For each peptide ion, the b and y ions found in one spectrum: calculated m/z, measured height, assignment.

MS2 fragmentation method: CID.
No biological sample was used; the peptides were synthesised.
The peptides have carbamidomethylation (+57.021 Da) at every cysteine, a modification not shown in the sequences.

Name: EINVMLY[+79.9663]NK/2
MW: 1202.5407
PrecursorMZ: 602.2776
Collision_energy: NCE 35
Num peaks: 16
243.134 6 b2
261.156 2 y2
357.177 26 b3
424.193 3 y6++
456.245 2 b4
481.214 1 y7++
504.185 13 y3
537.756 5 y8++
587.286 11 b5
617.269 1 y4
700.370 39 b6
748.310 1 y5
847.378 100 y6
943.399 5 b7
961.421 2 y7
1057.442 30 b8

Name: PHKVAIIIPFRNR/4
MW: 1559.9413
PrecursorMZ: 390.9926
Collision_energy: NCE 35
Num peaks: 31
175.119 2 y1
223.135 3 y3++
231.645 5 b4++
235.119 7 b2
267.163 3 b5++
268.161 1 y6+++
305.856 1 y7+++
323.705 16 b6++
343.550 4 y8+++
345.196 36 y5++
363.214 5 b3
367.229 6 y9+++
372.902 15 b10+++
380.247 6 b7++
401.738 20 y6++
436.789 3 b8++
442.950 10 y11+++
445.263 1 y3
458.280 100 y7++
462.282 4 b4
485.316 1 b9++
488.637 77 y12+++
514.822 23 y8++
533.319 4 b5
550.340 16 y9++
558.850 7 b10++
599.875 7 y10++
646.404 4 b6
663.922 2 y11++
689.384 2 y5
759.488 2 b7

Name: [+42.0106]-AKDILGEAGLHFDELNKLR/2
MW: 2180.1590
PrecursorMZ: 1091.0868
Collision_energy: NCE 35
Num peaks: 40
357.177 11 b3
416.298 13 y3
470.261 13 b4
530.341 9 y4
583.345 4 b5
586.315 2 y9++
640.366 2 b6
643.425 20 y5
671.367 3 y11++
706.886 5 y12++
769.409 6 b7
771.407 3 y13++
772.468 85 y6
799.918 14 y14++
840.446 4 b8
856.460 18 y15++
887.495 34 y7
897.468 13 b9
913.002 79 y16++
947.489 1 b17++
970.515 25 y17++
1004.031 1 b18++
1010.552 9 b10
1034.563 76 y8
1147.611 35 b11
1171.622 100 y9
1284.706 22 y10
1294.679 20 b12
1341.727 78 y11
1409.706 54 b13
1412.765 69 y12
1538.749 14 b14
1541.807 16 y13
1598.828 65 y14
1651.833 8 b15
1711.913 23 y15
1765.875 5 b16
1824.997 4 y16
1893.970 5 b17
1940.024 2 y17

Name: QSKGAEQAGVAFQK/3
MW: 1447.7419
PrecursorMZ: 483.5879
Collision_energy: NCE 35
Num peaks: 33
147.113 3 y1
201.111 2 b4++
216.098 2 b2
247.142 1 y4++
275.171 3 y2
296.676 6 y5++
301.151 5 b6++
325.187 8 y6++
344.193 2 b3
360.706 14 y7++
365.180 13 b7++
401.214 38 b4
422.240 25 y3
424.735 10 y8++
429.209 16 b9++
472.251 100 b5
478.743 1 b10++
493.277 57 y4
514.262 11 b11++
524.775 1 y10++
553.285 5 y11++
587.796 5 b12++
592.345 23 y5
601.294 10 b6
617.333 3 y12++
649.367 97 y6
651.826 17 b13++
660.849 7 y13++
720.404 37 y7
729.353 3 b7
800.390 2 b8
848.462 1 y8
857.411 2 b9

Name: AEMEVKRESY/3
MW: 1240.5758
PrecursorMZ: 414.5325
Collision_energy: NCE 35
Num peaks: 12
182.081 2 y1
201.087 15 b2
332.127 2 b3
341.680 3 y5++
391.214 11 y6++
398.156 1 y3
455.735 5 y7++
461.170 1 b4
521.255 100 y8++
530.758 4 b9++
585.777 21 y9++
682.352 5 y5

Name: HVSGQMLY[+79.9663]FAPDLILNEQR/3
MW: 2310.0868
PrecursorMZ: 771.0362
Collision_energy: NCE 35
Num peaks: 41
303.178 8 y2
324.167 1 b3
377.189 2 b7++
386.719 3 y6++
432.220 11 y3
443.261 2 y7++
498.704 27 b8++
500.775 2 y8++
509.247 3 b5
546.263 66 y4
549.301 66 y9++
572.238 18 b9++
584.820 7 y10++
607.757 84 b10++
640.287 14 b6
656.283 10 b11++
658.354 22 y11++
659.347 64 y5
713.797 18 b12++
753.371 73 b7
826.881 100 b14++
883.423 86 b15++
885.515 9 y7
901.931 2 y14++
940.444 19 b16++
965.960 8 y15++
994.471 11 y16++
996.401 32 b8
1000.542 8 y8
1004.966 28 b17++
1037.987 2 y17++
1068.995 34 b18++
1087.521 2 y18++
1097.595 63 y9
1143.469 13 b9
1168.632 5 y10
1214.506 69 b10
1311.559 1 b11
1315.700 3 y11
1426.586 4 b12
1539.670 2 b13

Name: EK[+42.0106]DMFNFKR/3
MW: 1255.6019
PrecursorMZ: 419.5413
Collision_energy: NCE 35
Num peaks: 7
282.666 35 y4++
356.200 29 y5++
421.721 10 y6++
450.282 1 y3
479.234 100 y7++
564.325 4 y4
711.394 1 y5

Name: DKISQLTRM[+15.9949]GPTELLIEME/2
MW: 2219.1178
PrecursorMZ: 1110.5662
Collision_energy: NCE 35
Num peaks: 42
357.213 3 b3
444.245 4 b4
521.228 3 y4
545.290 1 b9++
572.304 3 b5
573.800 3 b10++
622.327 3 b11++
634.312 6 y5
672.851 6 b12++
685.388 8 b6
737.372 11 b13++
747.396 6 y6
768.376 3 y13++
786.436 10 b7
793.914 30 b14++
824.918 3 y14++
850.456 82 b15++
876.438 6 y7
888.947 11 y15++
906.998 66 b16++
932.463 4 y16++
942.537 20 b8
971.519 77 b17++
977.486 7 y8
989.005 8 y17++
1037.040 100 b18++
1053.053 62 y18++
1074.539 15 y9
1089.572 15 b9
1131.560 8 y10
1146.594 11 b10
1243.646 4 b11
1278.596 8 y11
1344.694 10 b12
1434.697 6 y12
1473.737 18 b13
1535.744 10 y13
1586.821 18 b14
1648.828 6 y14
1699.905 11 b15
1812.989 3 b16
1863.919 4 y16

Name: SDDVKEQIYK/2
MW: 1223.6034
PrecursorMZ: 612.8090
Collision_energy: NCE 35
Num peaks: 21
203.066 8 b2
310.176 25 y2
318.093 52 b3
404.732 12 y6++
417.162 14 b4
423.260 9 y3
454.266 80 y7++
458.225 2 b8++
511.779 100 y8++
539.756 2 b9++
545.257 6 b5
551.319 20 y4
569.293 19 y9++
674.299 11 b6
680.361 69 y5
802.358 12 b7
808.456 96 y6
907.525 30 y7
915.442 37 b8
1022.552 11 y8
1078.505 23 b9

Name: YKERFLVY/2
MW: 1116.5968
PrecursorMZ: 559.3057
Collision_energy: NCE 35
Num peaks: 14
182.081 5 y1
281.150 5 y2
292.166 3 b2
419.235 7 b6++
421.208 2 b3
468.769 100 b7++
477.774 7 y7++
541.302 5 y4
577.309 1 b4
697.403 3 y5
724.378 2 b5
826.446 14 y6
837.462 12 b6
936.530 12 b7